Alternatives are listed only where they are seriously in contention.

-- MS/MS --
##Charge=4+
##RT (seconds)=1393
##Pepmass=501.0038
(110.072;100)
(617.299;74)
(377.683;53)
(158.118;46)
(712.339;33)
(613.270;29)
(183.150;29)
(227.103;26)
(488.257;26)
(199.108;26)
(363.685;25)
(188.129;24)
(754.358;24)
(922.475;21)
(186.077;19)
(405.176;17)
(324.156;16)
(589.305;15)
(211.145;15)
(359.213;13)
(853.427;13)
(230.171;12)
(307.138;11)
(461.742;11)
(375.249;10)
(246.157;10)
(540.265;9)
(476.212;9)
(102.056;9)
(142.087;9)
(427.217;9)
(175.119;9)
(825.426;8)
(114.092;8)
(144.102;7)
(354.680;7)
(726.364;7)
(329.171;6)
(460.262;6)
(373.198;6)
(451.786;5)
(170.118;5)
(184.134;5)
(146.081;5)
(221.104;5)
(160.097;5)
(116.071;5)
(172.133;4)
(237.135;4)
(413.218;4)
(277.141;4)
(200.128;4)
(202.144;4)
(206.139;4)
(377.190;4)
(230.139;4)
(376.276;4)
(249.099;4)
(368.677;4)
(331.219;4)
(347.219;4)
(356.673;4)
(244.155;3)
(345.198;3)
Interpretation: [TMT6plex]-EEEHVPEPIVHRDEG [very strong, 99%]
Theoretical neutral mass: 1999.9802 Da
Precursor error: +2.9 ppm
Matched intensity: 69%
Backbone bonds with an ion: 10 of 14
Protein match: Cardiomyopathy-associated protein 5 (Cmya5, E9QLJ0)
Position in protein: 609-623
Specificity: one end was not made by the enzyme
What each peak is:
ion	m/z
imm E	102.06
imm H	110.07
int(PI-CO)	183.15
int(PE-CO)	199.11
int(PI)	211.15
int(PE)	227.10
intact tag	230.17
int(HV)	237.14
y5++	307.14
int(PEP)	324.16
a1	331.22
y6++	356.67
b1	359.21
b4-H2O++	368.68
b4++	377.68
y7++	413.22
b5++	427.22
a2	460.26
y8++	461.74
y4	476.21
b2	488.26
b7++	540.27
a3	589.31
y5	613.27
b3	617.30
y6	712.34
a4	726.36
b4	754.36
y7	825.43
b5	853.43
y8	922.48

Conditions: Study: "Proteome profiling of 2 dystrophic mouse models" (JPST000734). Sampled organism(s): Mus musculus. Conditions of this sample: strain: C57BL/6 background; material: tibialis anterior muscle; health: mixed: healthy and Duchenne muscular dystrophy models; multiplexed genotypes: wild type, mdx, mdx52 (3 mice each); fraction: IEF fraction 36. Proteins were cut into peptides with trypsin. For these measurements the instrument was Q Exactive and fragmentation was done by HCD.